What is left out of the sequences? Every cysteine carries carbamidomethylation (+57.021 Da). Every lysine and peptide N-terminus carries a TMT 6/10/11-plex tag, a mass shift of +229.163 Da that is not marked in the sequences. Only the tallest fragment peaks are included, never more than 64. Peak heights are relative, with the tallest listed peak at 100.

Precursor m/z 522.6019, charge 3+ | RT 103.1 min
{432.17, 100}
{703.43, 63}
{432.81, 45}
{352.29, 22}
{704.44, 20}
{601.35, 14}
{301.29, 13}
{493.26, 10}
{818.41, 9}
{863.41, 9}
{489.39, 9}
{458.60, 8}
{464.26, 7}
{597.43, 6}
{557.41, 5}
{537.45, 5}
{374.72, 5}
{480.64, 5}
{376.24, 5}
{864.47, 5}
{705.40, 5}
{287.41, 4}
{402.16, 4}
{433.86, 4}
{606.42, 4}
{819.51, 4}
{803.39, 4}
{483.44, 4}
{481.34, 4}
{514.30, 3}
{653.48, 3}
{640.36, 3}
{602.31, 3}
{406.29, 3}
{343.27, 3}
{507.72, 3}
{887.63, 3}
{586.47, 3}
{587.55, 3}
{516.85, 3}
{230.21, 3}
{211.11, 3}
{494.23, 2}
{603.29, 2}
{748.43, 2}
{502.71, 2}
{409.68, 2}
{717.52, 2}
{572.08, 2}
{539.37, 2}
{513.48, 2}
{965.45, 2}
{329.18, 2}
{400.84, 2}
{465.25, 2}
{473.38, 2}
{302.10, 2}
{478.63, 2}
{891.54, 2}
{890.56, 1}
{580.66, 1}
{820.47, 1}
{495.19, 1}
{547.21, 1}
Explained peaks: b3++ 301.29, y7++ 352.29, b4++ 374.72, y4 406.29, y8++ 409.68, b5++ 432.17, b2 464.26, b2 iso1 465.25, y9++ 483.44, y5 493.26, y5 iso1 494.23, b7++ 537.45, b3 601.35, b3 iso1 602.31, y6 606.42, y7 703.43, y7 iso1 704.44, b4 748.43, y8 818.41, y8 iso1 819.51, b5 863.41, b5 iso1 864.47, y9 965.45
Likeliest peptide: SFHFDPLSSGSR
Probability: 99%
Other candidates: none close
PTMs: only the fixed ones
Molecular formula: C67[13C]4H105N18[15N]O21
Calculated mass: 1564.7837 Da
Precursor mass error: +0.1 ppm
Explained intensity: 65%
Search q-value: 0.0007
Source protein: Palmitoyltransferase ZDHHC5 (ZDHHC5, Q9C0B5)
Protein's organism: Homo sapiens
Measured neutral mass: 1564.784 Da

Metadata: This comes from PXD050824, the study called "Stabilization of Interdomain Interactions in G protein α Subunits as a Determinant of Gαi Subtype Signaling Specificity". Material from Homo sapiens was analysed. Proteins were subjected to digestion with trypsin. The spectra come from Orbitrap Fusion, and fragmentation was by CID. Fragment masses are of low resolution, good to about 0.5 m/z.